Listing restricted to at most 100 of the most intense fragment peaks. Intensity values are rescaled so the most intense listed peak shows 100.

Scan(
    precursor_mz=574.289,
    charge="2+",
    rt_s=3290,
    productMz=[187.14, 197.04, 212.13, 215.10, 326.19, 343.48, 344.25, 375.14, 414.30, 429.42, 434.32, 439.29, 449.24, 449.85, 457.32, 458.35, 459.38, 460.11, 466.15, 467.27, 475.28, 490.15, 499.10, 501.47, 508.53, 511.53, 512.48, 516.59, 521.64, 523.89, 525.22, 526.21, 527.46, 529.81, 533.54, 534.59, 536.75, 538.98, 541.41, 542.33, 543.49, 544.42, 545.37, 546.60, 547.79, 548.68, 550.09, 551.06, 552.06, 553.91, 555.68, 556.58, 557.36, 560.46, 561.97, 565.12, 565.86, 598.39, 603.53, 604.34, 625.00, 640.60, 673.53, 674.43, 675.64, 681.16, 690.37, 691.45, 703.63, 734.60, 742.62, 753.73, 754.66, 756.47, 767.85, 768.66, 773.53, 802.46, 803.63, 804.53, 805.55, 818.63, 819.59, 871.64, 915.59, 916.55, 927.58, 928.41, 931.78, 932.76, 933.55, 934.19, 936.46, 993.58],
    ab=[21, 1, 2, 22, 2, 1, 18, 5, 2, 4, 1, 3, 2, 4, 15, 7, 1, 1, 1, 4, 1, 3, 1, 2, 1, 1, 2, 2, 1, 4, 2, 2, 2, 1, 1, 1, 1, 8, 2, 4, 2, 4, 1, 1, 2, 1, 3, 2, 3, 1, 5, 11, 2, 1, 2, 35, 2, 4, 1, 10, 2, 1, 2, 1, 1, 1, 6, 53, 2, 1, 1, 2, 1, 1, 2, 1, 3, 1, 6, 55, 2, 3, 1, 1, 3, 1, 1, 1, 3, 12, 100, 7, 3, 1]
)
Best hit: TLEISNDYGK[Label:13C(6)15N(2)] - firm
Theoretical neutral mass: 1146.5648 Da
Explained intensity: 69%
Bonds covered: 8 of 9
Protein: Uncharacterized protein (NWMN_1135, A0A0H3KCE0)
Fragment matches:
a2 187.14
b2 215.10
b3 344.25
y3 375.14
a4 429.42
b4-H2O 439.29
b4 457.32
y8^2 467.27
y4 490.15
y9^2 523.89
b5 544.42
b5 iso1 545.37
precursor-H2O^2 565.12
y5 604.34
y6 691.45
b7 773.53
y7 804.53
y7 iso1 805.55
y8-H2O 915.59
y8-H2O iso1 916.55
y8 933.55
b8 936.46

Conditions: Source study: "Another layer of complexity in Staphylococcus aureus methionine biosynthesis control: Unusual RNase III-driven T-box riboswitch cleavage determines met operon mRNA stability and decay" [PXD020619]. Sample origin: Staphylococcus aureus subsp. aureus str. Newman. Digest: trypsin. Fragment ions were generated by CID. Expect fragment mass errors of up to 0.5 m/z.